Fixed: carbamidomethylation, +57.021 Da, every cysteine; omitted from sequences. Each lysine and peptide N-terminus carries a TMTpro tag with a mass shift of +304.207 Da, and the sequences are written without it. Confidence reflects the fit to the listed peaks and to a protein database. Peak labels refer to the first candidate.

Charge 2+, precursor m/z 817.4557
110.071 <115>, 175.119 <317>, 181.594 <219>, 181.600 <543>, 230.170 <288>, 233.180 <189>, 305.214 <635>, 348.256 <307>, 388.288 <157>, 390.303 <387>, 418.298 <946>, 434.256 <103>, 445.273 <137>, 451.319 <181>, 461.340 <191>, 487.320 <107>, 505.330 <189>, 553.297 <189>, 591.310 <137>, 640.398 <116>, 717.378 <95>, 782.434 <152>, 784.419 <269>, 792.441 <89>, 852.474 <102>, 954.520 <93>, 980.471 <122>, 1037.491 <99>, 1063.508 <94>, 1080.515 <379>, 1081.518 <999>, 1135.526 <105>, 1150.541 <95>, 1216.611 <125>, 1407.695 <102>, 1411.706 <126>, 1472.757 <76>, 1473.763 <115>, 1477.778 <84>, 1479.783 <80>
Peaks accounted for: 418.30 = b1; 305.21 = tag ion; 390.30 = a1; 505.33 = b2; 451.32 = y1; 782.43 = b4; 1216.61 = y8; 640.40 = a3; 487.32 = b2-H2O; 852.47 = y5; 954.52 = b6
Peptide candidates:
- LSYNTAS[Formyl]NK	85%
- none of these	15%
Modifications: formylation on S7
Elemental formula: C59[13C]14H118N14[15N]4O23
Theoretical neutral mass: 1632.8968 Da
Mass error: +0.0 ppm
Explained intensity: 34%
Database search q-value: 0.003
Source protein: Large ribosomal subunit protein eL34 (Rpl34, Q9D1R9)
Position in protein: 11-19

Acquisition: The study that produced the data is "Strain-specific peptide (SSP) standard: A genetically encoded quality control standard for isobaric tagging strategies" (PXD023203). Material from Mus musculus was analysed. Sample conditions: material: liver; mixed channels: liver from 8 mouse strains (129S1/SvImJ, A/J, C57BL/6J, CAST/EiJ, NOD/ShiLtJ, NZO/HlLtJ, PWK/PhJ, WSB/EiJ). Cleaved with trypsin. Note that the data were acquired on Orbitrap Eclipse with HCD fragmentation.